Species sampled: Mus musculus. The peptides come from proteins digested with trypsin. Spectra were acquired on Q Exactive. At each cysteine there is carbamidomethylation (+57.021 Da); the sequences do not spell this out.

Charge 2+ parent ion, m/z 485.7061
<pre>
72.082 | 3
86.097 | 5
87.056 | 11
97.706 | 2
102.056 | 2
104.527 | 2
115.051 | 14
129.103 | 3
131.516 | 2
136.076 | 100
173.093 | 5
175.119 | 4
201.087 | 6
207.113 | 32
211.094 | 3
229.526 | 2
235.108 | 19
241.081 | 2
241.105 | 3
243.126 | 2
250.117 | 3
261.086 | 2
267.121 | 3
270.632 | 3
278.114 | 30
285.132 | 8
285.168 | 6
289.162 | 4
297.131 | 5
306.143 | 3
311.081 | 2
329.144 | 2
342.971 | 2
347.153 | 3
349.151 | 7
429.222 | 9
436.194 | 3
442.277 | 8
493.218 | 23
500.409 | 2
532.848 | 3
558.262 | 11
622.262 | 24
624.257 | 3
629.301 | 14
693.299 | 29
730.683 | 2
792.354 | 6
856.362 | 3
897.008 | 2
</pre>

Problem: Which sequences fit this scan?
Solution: (+43.01)-AYAEGM(+15.99)NR, 85%

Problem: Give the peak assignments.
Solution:
ion	m/z
a1	87.056
imm(E)	102.056
b1	115.051
imm(Y)	136.076
internal AE-CO	173.093
y1	175.119
internal AE	201.087
internal YA-CO	207.113
internal YA	235.108
a2	250.117
b2	278.114
y2	289.162
y6^2	347.153
b3	349.151
y4-CH4SO	429.222
y3	436.194
y4	493.218
y5-CH4SO	558.262
y5	622.262
y6-CH4SO	629.301
y6	693.299
y7	856.362

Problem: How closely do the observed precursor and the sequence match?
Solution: Compared with the calculated m/z (485.7060), the error amounts to +0.2 ppm.

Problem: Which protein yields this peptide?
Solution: Citrate synthase, mitochondrial (Cs, Q9CZU6), residues 184 to 191.